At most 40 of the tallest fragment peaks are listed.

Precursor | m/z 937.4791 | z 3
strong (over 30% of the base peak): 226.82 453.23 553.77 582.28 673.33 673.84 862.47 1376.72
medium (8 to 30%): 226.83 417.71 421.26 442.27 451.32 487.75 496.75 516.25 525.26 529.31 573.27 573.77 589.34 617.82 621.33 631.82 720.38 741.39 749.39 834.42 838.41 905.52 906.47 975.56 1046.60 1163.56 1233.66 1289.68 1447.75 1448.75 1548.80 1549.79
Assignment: (+304.21)-HFMNASGGGVTASGGEAILQAEFVR
Confidence in the match: almost certain
PTMs: a TMTpro tag on the N-terminus; Monoisotopic mass: 2809.4142 Da; Bonds covered: 19 of 24; Precursor neutral mass: 2809.415 Da; Order not fixed by the main ion series: G14-E16, A21-E22, F23-R25
Explained peaks:
417.71,b4^2+
421.26,y3
442.27,b1
453.23,b5^2+
487.75,b6-H2O^2+
496.75,b6^2+
516.25,b7-H2O^2+
525.26,b7^2+
553.77,b8^2+
573.27,b9-H2O^2+
573.77,b9-NH3^2+
582.28,b9^2+
589.34,b2
621.33,y5
631.82,b10^2+
673.33,b11-H2O^2+
673.84,b11-NH3^2+
720.38,b3
749.39,y6
834.42,b4
862.47,y7
975.56,y8
1046.60,y9
1163.56,b9
1289.68,y12
1376.72,y13
1447.75,y14
1448.75,y14 13C
1548.80,y15

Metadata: Peptides were generated by digestion with trypsin. MS used: Orbitrap Fusion Lumos.